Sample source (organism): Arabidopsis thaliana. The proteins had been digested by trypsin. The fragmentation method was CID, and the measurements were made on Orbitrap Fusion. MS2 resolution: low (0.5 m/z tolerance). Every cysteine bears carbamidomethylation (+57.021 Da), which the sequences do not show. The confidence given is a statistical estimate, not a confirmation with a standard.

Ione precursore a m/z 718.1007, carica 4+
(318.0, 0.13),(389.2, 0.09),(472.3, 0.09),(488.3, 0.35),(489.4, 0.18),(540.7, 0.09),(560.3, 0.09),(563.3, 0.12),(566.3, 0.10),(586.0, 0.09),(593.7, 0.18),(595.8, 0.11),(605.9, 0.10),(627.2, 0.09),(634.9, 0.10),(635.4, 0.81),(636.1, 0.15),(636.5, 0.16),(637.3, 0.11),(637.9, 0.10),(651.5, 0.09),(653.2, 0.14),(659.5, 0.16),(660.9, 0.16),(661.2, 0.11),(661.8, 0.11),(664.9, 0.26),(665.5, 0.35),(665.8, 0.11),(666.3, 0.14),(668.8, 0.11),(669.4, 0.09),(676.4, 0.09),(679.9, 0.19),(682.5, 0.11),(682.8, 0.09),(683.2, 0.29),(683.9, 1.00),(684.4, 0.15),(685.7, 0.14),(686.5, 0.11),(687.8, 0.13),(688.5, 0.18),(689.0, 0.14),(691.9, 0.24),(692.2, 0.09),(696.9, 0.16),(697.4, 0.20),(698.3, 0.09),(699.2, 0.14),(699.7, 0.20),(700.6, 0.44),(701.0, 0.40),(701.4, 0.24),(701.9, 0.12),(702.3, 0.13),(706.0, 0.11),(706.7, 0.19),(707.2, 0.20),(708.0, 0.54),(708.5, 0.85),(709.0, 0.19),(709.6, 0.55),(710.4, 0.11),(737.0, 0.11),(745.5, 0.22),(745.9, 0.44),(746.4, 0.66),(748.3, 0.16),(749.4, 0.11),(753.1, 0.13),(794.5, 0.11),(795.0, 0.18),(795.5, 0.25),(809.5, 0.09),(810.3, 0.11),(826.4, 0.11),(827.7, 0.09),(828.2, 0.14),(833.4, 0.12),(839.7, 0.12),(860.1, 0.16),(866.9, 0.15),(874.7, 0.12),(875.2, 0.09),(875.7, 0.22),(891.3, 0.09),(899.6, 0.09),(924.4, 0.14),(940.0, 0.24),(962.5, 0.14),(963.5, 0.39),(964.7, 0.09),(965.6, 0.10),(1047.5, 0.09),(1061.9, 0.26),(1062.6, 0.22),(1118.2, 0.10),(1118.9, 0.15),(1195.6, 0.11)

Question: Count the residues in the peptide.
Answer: A total of 25 residues.

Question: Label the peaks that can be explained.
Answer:
389.2	b4
488.3	y4 or b5
635.4	y5
708.0	b19^3 or y18-H2O^3
745.9	b20^3
748.3	y6
1118.2	b20^2

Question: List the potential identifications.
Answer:
- SGMLVQDPTKEPKHDDVDEIFNQAR | fairly confident

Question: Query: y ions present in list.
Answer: y5 and y6.